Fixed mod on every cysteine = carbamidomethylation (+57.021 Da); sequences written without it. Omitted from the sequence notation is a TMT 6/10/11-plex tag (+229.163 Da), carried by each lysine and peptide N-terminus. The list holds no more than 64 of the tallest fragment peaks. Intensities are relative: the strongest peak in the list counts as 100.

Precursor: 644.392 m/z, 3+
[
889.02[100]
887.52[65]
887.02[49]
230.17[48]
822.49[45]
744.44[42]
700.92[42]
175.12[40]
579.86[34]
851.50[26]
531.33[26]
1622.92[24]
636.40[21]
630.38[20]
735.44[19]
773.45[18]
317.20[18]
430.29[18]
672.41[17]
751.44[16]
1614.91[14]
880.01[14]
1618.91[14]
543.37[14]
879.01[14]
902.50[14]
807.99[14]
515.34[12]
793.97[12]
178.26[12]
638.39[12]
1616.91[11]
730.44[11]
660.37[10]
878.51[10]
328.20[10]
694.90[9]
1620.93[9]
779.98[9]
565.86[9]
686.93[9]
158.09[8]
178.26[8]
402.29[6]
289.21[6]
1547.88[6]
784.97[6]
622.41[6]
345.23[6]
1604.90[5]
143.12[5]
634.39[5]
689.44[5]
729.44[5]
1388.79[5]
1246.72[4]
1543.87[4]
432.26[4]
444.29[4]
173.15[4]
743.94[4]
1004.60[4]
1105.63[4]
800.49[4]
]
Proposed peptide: SLLEKELESVGIR (99%)
Molecular formula: C80[13C]8H153N19[15N]2O26; Matched intensity: 55%; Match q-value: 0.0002; From protein: Developmentally-regulated GTP-binding protein 2 (Drg2, G3GVH4); Position in protein: 157-169; Species: Cricetulus griseus; Neutral mass: 1930.154 Da
Annotated peaks: 158.09 y1-NH3, 175.12 y1, 230.17 tag ion, 289.21 a1, 317.20 b1, 328.20 y3-NH3, 345.23 y3, 402.29 a2, 430.29 b2, 444.29 y4, 515.34 b5^2, 531.33 y5, 543.37 b3, 579.86 b6^2, 630.38 y9^2, 636.40 b7^2, 638.39 prec-H2O^3, 660.37 y6, 672.41 b4, 694.90 y10^2, 700.92 b8^2, 729.44 int LEKE, 735.44 b9-H2O^2, 744.44 b9^2, 751.44 y11^2, 773.45 y7, 784.97 b10-H2O^2, 793.97 b10^2, 807.99 y12^2, 822.49 b11^2, 902.50 y8, 1388.79 y10

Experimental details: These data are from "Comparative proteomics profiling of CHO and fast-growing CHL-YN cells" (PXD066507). Sample from Cricetulus griseus. Proteins were cut into peptides with trypsin. Note that the data were acquired on Orbitrap Fusion Lumos with HCD fragmentation.